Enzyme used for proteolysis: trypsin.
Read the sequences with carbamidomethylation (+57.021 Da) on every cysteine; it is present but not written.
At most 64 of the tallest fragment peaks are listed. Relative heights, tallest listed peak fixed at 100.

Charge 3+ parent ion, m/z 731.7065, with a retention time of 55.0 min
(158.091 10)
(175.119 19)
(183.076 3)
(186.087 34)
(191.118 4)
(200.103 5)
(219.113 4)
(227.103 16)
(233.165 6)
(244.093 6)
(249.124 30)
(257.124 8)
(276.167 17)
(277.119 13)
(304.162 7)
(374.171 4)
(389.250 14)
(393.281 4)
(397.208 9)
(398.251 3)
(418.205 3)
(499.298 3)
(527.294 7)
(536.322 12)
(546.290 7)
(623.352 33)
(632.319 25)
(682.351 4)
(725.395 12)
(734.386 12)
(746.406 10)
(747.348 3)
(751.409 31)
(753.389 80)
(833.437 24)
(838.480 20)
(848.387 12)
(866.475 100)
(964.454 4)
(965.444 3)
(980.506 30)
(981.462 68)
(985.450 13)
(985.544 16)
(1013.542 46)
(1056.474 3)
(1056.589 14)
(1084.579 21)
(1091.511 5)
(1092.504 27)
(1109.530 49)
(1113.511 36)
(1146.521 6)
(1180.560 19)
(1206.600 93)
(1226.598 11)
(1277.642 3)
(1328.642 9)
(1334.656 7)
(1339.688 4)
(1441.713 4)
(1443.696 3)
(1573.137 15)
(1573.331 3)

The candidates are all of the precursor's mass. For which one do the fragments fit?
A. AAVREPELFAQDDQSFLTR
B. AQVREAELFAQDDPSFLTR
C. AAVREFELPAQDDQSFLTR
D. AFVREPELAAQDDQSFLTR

AAVREPELFAQDDQSFLTR (A).

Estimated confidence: 99%
Fragment ions:
158.091	y1-NH3
175.119	y1
191.118	b4-NH3^2
200.103	internal-AQ
219.113	internal-FA
227.103	internal-EP
244.093	internal-QD
276.167	y2
304.162	b6-NH3^2
389.250	y3
398.251	b4
499.298	a5
527.294	b5
536.322	y4
623.352	y5
725.395	a7
734.386	y6-NH3
751.409	y6
753.389	b7
838.480	a8
866.475	b8
981.462	y8
985.544	a9
1013.542	b9
1056.589	a10
1084.579	b10
1091.511	y9-H2O
1092.504	y9-NH3
1109.530	y9
1180.560	y10
Further peaks fit a co-eluting peptide: FETGNGFTLLGAHTDSPCLR, charge 3, m/z 731.68; its peaks: b2 277.119, y5 632.319, y6 747.348, y8 985.450, y10 1113.511, y11 1226.598, y12 1339.688